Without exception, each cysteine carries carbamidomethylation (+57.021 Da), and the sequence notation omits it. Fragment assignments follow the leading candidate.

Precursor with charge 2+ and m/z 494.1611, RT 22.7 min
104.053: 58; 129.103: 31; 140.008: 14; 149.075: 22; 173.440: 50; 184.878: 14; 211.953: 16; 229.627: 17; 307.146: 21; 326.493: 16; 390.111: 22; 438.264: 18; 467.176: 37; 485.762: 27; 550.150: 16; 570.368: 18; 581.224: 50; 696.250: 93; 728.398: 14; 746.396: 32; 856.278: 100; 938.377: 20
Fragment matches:
856.278 y6+
696.250 y5+
104.053 imm. M
581.224 y4+
467.176 y3+
129.103 y1-H2O+
390.111 int CDN
307.146 y2+
Match: MCDNCCK
Reliability: 99%
Modifications: only the fixed ones; Elemental formula: C34H58N12O14S4; Precursor mass error: -0.2 ppm; Explained intensity: 58%; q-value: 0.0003; Protein: ATP-dependent DNA helicase Q1 (RECQL, P46063)

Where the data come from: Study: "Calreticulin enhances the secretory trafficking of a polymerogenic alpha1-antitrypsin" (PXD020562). The sample under study is from Homo sapiens. Sample conditions: strain: Huh7.5; material: hepatoma cells; treatment: transfected with eYFP-ATZ; extract: GFP-Trap pull-down of eYFP-ATZ. The proteins were cleaved with trypsin. The fragmentation method was HCD.